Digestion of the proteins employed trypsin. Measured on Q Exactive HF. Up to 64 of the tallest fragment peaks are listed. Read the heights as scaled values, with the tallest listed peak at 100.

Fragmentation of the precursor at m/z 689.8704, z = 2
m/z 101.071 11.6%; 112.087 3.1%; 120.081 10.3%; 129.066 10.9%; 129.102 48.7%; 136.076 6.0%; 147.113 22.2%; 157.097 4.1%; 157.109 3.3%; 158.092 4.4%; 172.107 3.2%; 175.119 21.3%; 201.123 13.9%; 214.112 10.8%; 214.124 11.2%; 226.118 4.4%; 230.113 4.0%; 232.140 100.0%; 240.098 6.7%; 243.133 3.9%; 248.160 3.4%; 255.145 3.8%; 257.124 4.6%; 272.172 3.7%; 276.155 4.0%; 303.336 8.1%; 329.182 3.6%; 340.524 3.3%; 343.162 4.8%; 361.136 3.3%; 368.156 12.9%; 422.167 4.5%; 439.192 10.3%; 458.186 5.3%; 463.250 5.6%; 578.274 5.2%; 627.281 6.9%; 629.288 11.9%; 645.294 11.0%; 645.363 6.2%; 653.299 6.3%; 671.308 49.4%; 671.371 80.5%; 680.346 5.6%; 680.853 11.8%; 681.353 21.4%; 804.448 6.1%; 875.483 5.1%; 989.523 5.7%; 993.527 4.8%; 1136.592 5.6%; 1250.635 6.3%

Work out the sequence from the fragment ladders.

The precursor at m/z 689.8704, charge 2+, has a neutral mass of 1377.726 Da.

y-ion series, C-terminus onward, starting at 19.018 (water plus a proton):
y1 147.113: +128.095 = K
y2 248.160: +101.047 = T
y4 463.250: +215.090 = a gap consistent with N + T, or Q + S
y5 578.274: +115.024 = D
y7 804.448: +226.174 = a mass that would fit L/I + L/I
y8 875.483: +71.035 = A
y9 989.523: +114.040 = N
y10 1136.592: +147.069 = F
y11 1250.635: +114.043 = N
Going from the last y ion to the whole peptide (MH+): 128.10 = K

These singly charged ions give only part of the sequence: KNFNA<226.174>D<215.090>TK.

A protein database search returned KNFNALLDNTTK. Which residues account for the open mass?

- LL: calculated 226.168, observed 226.174
- NT: calculated 215.091, observed 215.090
The whole peptide comes to 1377.725 Da, against 1377.726 measured.

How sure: 99%
Explained peaks:
147.113 y1
248.160 y2
463.250 y4
578.274 y5
804.448 y7
875.483 y8
989.523 y9
1136.592 y10
1250.635 y11
129.102 y1-H2O
226.118 b2-NH3
681.353 precursor-NH3++
120.081 F immonium